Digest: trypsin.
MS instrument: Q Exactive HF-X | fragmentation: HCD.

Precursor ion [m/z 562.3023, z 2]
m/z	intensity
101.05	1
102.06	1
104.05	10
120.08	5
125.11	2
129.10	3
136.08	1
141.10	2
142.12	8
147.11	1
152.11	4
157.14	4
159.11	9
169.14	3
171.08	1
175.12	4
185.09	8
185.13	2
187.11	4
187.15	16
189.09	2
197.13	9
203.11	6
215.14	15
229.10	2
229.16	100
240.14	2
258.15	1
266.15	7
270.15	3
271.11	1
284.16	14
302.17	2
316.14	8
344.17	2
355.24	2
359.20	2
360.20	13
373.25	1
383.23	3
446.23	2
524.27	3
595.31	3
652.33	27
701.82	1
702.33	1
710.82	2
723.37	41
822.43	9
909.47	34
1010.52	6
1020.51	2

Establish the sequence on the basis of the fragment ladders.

Given a precursor m/z of 562.3023 and a charge of 2+, the neutral mass equals 1122.590 Da.

Here is the y series, read from the C-terminus and starting from water plus a proton (19.018):
y1 175.12: +156.10 = R
y3 524.27: +349.15 = possibly W + Y (order not shown)
y4 595.31: +71.04 = A
y5 652.33: +57.02 = G
y6 723.37: +71.04 = A
y7 822.43: +99.06 = V
y8 909.47: +87.04 = S
y9 1010.52: +101.05 = T
What remains between the final y ion and the whole peptide (MH+)? 113.08 = L/I

b ions: N-terminus first, starting mass one proton (1.007):
b2 215.14: +214.13 = possibly L/I + T (order not shown)
b3 302.17: +87.03 = S

What the steps support is LTSVAGA[349.15]R; they leave the rest open. Any L could be I.

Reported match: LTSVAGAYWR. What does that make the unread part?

349.15 = YW (calculated 349.143)
Peptide mass: 1122.582 Da (calculated).

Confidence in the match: 0.90
Matched peaks:
136.08  Y immonium
159.11  int SV-CO
171.08  int TS-H2O
175.12  y1
187.11  int SV
187.15  a2
189.09  int TS
197.13  b2-H2O
215.14  b2
240.14  int SVA-H2O
258.15  int SVA
284.16  b3-H2O
302.17  b3
344.17  y2-NH3
359.20  int TSVA
383.23  b4-H2O
446.23  y8-H2O++
524.27  y3
595.31  y4
652.33  y5
723.37  y6
822.43  y7
909.47  y8
1010.52  y9